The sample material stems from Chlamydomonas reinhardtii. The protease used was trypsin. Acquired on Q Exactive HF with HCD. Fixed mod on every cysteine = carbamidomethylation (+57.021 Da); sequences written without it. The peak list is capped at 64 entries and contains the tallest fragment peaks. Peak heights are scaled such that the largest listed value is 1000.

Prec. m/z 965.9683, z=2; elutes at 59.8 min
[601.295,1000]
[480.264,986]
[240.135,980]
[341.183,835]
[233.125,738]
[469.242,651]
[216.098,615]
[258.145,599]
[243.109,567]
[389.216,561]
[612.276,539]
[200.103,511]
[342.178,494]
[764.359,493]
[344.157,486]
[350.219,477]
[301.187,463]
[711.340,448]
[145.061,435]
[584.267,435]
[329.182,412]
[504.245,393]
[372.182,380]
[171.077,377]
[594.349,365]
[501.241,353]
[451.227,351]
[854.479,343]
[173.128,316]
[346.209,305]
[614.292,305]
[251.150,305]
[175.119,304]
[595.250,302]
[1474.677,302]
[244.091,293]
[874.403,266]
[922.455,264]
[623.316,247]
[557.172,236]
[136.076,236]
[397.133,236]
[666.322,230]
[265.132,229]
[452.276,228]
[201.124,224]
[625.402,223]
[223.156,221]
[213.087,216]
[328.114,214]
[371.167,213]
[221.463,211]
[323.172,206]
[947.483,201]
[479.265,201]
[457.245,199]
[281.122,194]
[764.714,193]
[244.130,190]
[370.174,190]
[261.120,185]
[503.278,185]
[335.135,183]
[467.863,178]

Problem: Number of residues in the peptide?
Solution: Peptide length = 19 residues.

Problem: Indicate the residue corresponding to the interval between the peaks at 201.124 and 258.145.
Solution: Taking the difference yields 57.021, in agreement with glycine (G), residue mass 57.021.

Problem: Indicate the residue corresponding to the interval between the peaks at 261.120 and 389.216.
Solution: A gap of 128.096 fits lysine (K), residue mass 128.095.

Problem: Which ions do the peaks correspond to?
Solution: y5 at 601.295 | b3-H2O at 240.135 | internal PDK at 341.183 | internal PDKQ at 469.242 | internal SGA at 216.098 | b3 at 258.145 | y2-H2O at 243.109 | y3 at 389.216 | internal NQV at 342.178 | y6 at 764.359 | internal SGAQ at 344.157 | a4 at 301.187 | y5-NH3 at 584.267 | b4 at 329.182 | y4 at 504.245 | a2 at 173.128 | y2-NH3 at 244.091 | Imm-Y at 136.076 | b2 at 201.124 | internal GANQ at 371.167 | b5 at 457.245 | internal QPGS at 370.174 | y2 at 261.120

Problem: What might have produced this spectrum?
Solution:
1) ISGAQPGSGANQVYPDKQN (99%)